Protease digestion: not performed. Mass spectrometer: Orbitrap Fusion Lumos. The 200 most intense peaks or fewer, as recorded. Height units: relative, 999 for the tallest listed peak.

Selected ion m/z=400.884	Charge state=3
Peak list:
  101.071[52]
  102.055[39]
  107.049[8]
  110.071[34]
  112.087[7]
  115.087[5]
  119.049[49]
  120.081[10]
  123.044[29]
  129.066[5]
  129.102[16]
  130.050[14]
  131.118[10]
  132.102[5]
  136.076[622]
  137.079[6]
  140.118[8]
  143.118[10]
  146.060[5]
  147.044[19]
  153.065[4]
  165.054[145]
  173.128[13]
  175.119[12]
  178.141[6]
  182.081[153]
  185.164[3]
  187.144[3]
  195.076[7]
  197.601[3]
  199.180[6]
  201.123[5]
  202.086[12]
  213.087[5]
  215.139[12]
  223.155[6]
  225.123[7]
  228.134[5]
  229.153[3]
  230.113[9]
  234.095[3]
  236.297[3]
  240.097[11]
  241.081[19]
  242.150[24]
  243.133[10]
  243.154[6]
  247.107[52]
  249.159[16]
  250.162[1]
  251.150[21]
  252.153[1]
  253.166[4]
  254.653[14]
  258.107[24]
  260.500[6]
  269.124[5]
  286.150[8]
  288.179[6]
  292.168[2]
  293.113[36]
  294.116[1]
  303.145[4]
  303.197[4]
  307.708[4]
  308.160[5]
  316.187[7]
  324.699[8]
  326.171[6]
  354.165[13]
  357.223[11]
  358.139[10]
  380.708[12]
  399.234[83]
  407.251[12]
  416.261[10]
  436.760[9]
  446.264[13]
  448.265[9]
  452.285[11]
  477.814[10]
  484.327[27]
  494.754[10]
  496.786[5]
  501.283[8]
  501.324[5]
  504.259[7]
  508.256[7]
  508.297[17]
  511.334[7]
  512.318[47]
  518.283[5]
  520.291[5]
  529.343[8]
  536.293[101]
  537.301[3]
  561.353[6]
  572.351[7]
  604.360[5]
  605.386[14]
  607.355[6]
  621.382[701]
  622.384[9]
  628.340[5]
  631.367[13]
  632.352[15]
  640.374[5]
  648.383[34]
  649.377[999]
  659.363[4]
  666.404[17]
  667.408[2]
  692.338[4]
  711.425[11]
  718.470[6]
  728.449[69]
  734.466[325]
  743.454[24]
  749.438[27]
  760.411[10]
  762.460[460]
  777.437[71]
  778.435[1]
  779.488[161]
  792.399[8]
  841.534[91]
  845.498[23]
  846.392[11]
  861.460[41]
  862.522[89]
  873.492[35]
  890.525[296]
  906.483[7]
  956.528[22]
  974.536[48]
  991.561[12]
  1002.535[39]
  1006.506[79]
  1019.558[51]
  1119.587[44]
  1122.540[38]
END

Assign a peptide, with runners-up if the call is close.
{"LERIHLQEY": "high"}

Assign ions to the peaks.
ion	m/z
b5	649.377
a5	621.382
Y immonium	136.076
b6	762.460
a6	734.466
b7	890.525
y1	182.081
int. ERIH	536.293
a7	862.522
b3	399.234
Q immonium	101.071
b8	1019.558
b4	512.318
E immonium	102.055
b8-NH3	1002.535
y2-H2O	293.113
b7-NH3	873.492
H immonium	110.071
int. LQ	242.150
int. QE	258.107
int. IH	251.150
b5-NH3	632.352
b5-H2O	631.367
a8	991.561
a2	215.139
int. RIH	407.251
int. QE-H2O	240.097
b2	243.133
b7-H2O(2+)	436.760
int. QE-CO	230.113
a5 13C	622.384
int. ER	286.150
b8-H2O(2+)	501.283
b2-H2O	225.123
R-NH3 immonium	112.087
b5-H2O(2+)	316.187
int. IH-CO	223.155
int. LQ 13C	243.154
Y immonium 13C	137.079
int. ERIH 13C	537.301
y2-H2O 13C	294.116
int. IH 13C	252.153

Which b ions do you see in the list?
b2, b3, b4, b5, b6, b7 and b8.

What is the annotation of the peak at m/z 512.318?
Ion: b4. m/z: 512.318. Corresponds to the first 4 residues (LERI), charge 1+.